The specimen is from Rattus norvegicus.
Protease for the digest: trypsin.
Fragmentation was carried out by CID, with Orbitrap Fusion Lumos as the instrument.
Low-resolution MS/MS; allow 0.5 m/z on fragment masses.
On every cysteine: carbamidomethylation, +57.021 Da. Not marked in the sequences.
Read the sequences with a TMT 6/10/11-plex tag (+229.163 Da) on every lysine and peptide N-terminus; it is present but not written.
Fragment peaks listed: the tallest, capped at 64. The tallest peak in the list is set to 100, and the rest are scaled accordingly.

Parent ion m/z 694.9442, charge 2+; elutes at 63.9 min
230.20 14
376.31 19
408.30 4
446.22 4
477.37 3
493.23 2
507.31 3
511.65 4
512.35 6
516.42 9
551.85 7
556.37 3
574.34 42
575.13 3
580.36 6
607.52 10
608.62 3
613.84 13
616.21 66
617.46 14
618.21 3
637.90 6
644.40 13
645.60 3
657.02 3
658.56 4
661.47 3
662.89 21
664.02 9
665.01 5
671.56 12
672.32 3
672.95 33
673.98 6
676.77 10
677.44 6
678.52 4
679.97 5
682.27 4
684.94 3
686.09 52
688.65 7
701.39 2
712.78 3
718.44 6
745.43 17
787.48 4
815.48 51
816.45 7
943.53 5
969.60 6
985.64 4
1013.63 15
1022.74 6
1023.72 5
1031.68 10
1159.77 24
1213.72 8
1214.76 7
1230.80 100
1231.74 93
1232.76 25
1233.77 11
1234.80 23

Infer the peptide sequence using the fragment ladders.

Converting the precursor at m/z 694.9442 (2+) to neutral mass gives 1387.874 Da.

y-ion ladder, read starting at the C-terminus, from H2O plus a proton (19.018):
y1 376.31: +357.29 = K(+229.16)
y2 477.37: +101.06 = T
y3 574.34: +96.97 = P
y5 745.43: +171.09 = a gap that fits G + N (order open)
Spacing between the final y ion and MH+: 643.45 = a gap that fits G + K(+229.16), after taking off the terminal +229.16 (order open)

b series | from N-terminus | start H+ (1.007):
b2 644.40: +643.39 = a gap that fits G + K(+229.16), after taking off the terminal +229.16 (order open)
b3 701.39: +56.99 = G
b4 815.48: +114.09 = N
b6 1013.63: +198.15 = a gap that fits P + T, or V + V (order open)
How far from the last b ion to MH+ minus water? 357.24 = K(+229.16)

Sequence with mass gaps: <gap 643.39>GNPTK.

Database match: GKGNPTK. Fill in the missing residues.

- [TMT6plex]-GK[TMT6plex]: calculated 643.442, observed 643.39
Calculated mass 1387.876 Da; observed 1387.874 Da.

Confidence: secure, 99%
Peak labels: 376.31 -> y1, 477.37 -> y2, 551.85 -> y6++, 556.37 -> y3-H2O, 574.34 -> y3, 644.40 -> b2, 686.09 -> precursor-H2O++, 701.39 -> b3, 745.43 -> y5, 787.48 -> a4, 815.48 -> b4, 816.45 -> b4 M+1, 985.64 -> a6, 1013.63 -> b6